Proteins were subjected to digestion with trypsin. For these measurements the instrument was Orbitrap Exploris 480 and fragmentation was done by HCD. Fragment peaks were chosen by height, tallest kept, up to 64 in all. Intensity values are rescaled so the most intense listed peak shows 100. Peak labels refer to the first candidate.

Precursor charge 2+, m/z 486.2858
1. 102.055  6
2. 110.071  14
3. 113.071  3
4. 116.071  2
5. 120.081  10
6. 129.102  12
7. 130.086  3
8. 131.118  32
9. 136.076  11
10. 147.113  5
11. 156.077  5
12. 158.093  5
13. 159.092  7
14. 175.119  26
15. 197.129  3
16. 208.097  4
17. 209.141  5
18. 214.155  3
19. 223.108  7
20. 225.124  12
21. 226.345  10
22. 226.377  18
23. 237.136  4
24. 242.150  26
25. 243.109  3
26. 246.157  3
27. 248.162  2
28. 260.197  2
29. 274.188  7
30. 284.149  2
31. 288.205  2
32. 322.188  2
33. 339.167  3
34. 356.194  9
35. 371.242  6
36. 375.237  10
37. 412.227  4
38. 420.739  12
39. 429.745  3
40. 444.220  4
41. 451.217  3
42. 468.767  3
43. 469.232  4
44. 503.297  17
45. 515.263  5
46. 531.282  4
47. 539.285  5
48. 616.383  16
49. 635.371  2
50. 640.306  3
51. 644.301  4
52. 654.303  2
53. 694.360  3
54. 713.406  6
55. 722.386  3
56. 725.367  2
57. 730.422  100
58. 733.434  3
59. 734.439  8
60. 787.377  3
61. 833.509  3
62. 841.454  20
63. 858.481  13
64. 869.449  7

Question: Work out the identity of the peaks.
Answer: y1 +R 175.119, y2 +V 274.188, y3 +T 375.237, y4 +Q 503.297, y5 +L 616.383, y6 +N 730.422, y7 +Q 858.481, y7^2 429.745, b2 +LQ 242.150, b3 +N 356.194, y1-NH3 158.093, y7-NH3 841.454, y7-H2O^2 420.739, b2-NH3 225.124, b3-NH3 339.167, a2 214.155, QN internal 243.109

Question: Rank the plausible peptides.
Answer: LQNLQTVR
Confidence: 99%

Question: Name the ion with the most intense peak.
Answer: At m/z 730.422 the ion is y6, which denotes the last 6 residues (NLQTVR), charge 1+.

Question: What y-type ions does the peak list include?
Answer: y1, y2, y3, y4, y5, y6 and y7.